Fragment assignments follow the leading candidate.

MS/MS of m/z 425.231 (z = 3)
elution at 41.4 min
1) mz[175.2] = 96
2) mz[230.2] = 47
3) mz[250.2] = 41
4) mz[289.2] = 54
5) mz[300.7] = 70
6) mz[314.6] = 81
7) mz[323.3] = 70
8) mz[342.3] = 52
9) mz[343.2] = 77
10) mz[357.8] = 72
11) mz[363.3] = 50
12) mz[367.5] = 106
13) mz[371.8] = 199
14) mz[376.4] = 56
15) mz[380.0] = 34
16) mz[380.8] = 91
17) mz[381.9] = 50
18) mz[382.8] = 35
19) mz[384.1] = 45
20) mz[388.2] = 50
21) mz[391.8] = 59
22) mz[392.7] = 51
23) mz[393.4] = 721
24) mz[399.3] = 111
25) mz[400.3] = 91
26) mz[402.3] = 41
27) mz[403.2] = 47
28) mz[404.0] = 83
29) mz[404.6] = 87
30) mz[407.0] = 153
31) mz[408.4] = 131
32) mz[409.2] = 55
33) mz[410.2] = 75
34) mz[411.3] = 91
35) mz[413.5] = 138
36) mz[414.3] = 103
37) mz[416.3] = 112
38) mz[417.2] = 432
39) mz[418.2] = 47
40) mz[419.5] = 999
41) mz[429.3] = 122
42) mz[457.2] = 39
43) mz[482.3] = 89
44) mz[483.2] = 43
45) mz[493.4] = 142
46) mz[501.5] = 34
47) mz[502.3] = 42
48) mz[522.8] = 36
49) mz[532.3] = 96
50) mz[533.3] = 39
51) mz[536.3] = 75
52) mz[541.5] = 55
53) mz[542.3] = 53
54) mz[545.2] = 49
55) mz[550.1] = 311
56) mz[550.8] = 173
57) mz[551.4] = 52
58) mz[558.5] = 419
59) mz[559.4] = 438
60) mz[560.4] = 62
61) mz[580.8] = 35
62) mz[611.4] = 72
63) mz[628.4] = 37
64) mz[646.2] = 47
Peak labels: 175.2 y1, 289.2 y2, 417.2 y3, 532.3 y4, 646.2 y5, 343.2 b1, 628.4 b3, 371.8 b4^2+, 429.3 b5^2+, 493.4 b6^2+, 550.1 b7^2+, 399.3 y3-H2O, 482.3 b2-NH3, 314.6 b3^2+ or y5-H2O^2+, 419.5 prec-H2O^3+, 418.2 y3 M+1, 533.3 y4 M+1
Hits:
- [+229.1629]-IRENDQNR | 99%
Chemical formula: C48[13C]4H89N18[15N]O18
Share of listed intensity explained: 39%
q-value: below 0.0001
From protein: Dihydropyrimidine dehydrogenase [NADP(+)] (Dpyd, O89000)

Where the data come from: Sample source (organism): Rattus norvegicus. Experimental condition: strain: Han Wistar (RjHan:WI); time: 12 weeks on diet; diet: CDAA and CSAA animals mixed in one TMT plex. Enzyme: trypsin. The mass spectrometer used was Orbitrap Fusion Lumos, with CID as the fragmentation method. The fragment scans are low resolution (about ±0.5 m/z).